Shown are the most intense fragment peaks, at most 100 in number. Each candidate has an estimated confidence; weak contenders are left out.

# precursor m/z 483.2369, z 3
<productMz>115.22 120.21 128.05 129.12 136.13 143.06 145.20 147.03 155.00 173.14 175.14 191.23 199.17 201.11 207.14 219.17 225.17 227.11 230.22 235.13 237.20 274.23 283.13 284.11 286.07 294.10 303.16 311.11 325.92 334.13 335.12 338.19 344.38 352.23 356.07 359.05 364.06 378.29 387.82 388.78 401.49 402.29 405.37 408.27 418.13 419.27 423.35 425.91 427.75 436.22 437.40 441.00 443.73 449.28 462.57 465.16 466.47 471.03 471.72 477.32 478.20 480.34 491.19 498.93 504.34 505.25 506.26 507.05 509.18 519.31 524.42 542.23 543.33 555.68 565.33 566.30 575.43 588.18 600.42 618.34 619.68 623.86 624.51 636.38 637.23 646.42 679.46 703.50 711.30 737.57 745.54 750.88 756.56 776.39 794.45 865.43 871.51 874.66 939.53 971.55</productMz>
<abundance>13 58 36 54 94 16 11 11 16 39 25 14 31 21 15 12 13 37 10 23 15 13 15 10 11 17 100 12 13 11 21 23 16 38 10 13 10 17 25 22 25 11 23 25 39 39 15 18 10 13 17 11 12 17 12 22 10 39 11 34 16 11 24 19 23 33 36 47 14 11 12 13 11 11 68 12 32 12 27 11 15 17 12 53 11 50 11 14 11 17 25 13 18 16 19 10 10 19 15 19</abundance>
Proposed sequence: KSGAFYGTAFDQR (prob. 99%)
Modifications: none; Formula: C65H94N18O20; Bond coverage: 7 of 12; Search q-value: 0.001; Order not shown by the fragments: K1-F5, Y6-G7
Labelled peaks: y2 = 303.16 | imm. Y = 136.13 | y4 = 565.33 | imm. F = 120.21 | y5 = 636.38 | y3 = 418.13 | prec-H2O+++ = 477.32 | b2-NH3 = 199.17 | y1 = 175.14 | b5 = 491.19 | y7 or b8-H2O = 794.45 | y4 iso1 = 566.30 | y5-H2O = 618.34 | y5 iso1 = 637.23 | b7 = 711.30

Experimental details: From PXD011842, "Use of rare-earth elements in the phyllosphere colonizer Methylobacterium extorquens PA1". The biological material was derived from Methylorubrum extorquens PA1. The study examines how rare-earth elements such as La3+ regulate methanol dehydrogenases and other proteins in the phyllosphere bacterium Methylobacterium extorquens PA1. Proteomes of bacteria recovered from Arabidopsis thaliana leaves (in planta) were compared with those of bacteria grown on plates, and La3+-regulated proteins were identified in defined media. Experimental condition: strain: PA1; material: bacterial cells. The protein sample was treated with trypsin for digestion. Setup: Orbitrap Fusion, HCD. The fragment scans are low resolution (about ±0.5 m/z).